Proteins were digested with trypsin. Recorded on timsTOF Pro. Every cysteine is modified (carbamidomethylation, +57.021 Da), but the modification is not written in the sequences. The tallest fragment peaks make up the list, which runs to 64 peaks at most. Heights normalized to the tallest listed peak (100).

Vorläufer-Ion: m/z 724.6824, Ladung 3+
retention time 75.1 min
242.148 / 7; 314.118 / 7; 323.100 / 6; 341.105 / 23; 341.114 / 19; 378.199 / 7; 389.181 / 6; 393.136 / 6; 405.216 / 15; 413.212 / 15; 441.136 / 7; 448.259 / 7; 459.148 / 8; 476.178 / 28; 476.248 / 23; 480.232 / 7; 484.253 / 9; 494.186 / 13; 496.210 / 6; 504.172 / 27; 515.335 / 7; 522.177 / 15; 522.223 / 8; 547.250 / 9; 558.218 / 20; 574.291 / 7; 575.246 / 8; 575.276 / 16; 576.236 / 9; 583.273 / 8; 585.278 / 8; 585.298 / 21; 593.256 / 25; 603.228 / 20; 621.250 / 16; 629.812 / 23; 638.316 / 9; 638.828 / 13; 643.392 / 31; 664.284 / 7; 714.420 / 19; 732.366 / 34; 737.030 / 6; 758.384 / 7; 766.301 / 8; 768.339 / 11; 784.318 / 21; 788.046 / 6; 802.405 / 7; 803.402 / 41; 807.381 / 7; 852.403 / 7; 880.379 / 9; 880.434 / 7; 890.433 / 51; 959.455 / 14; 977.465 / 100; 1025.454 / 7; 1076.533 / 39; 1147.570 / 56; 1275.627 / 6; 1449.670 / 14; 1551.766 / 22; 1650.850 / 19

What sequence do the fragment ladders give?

With a charge of 3+, the precursor at m/z 724.6824 amounts to 2171.025 Da as a neutral molecule.

y ions read from the C-terminal end; the starting point is water plus a proton (19.018):
y(n) 413.212: +394.194 = an open gap
y(n) 484.253: +71.041 = A
y(n) 585.298: +101.045 = T
y(n) 732.366: +147.068 = F
y(n) 803.402: +71.036 = A
y(n) 890.433: +87.031 = S
y(n) 977.465: +87.032 = S
y(n) 1076.533: +99.068 = V
y(n) 1147.570: +71.037 = A
y(n) 1275.627: +128.057 = Q
y(n) 1551.766: +276.139 = a gap, perhaps L/I + Y
y(n) 1650.850: +99.084 = V
Difference between MH+ and the last y ion: 521.18 = an open gap

b series, read from the N-terminus, beginning at a proton (1.007):
b(n) 522.177: +521.170 = an open gap
b(n) 621.250: +99.073 = V
b(n) 784.318: +163.068 = Y
b(n) 1025.454: +241.136 = a gap, perhaps L/I + Q

Given the precursor mass, the b ion at 784.318 and the y ion at 1275.627 break bonds that are 113.09 apart: L/I

These steps get as far as (521.170 Da)VYLQAVSSAFTA(394.194 Da), leaving the gaps open. Mass does not tell L from I, so L stands for either.

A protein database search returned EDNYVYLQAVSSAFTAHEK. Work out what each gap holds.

521.170 = EDNY (calculated 521.176)
394.194 = HEK (calculated 394.196)
Peptide mass: 2171.017 Da (calculated).

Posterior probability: 99%
Ion assignments: 413.21 (y3) | 484.25 (y4) | 585.30 (y5) | 732.37 (y6) | 803.40 (y7) | 890.43 (y8) | 977.47 (y9) | 1076.53 (y10) | 1147.57 (y11) | 574.29 (y11^2) | 1275.63 (y12) | 638.32 (y12^2) | 1551.77 (y14) | 1650.85 (y15) | 522.18 (b4) | 621.25 (b5) | 784.32 (b6) | 1025.45 (b8) | 959.46 (y9-H2O) | 480.23 (y9-H2O^2) | 629.81 (y12-NH3^2) | 341.11 (b3-H2O) | 504.17 (b4-H2O) | 766.30 (b6-H2O) | 880.38 (b7-NH3) | 494.19 (a4) | 593.26 (a5) | 242.15 (int LQ) | 476.25 (int YLQA)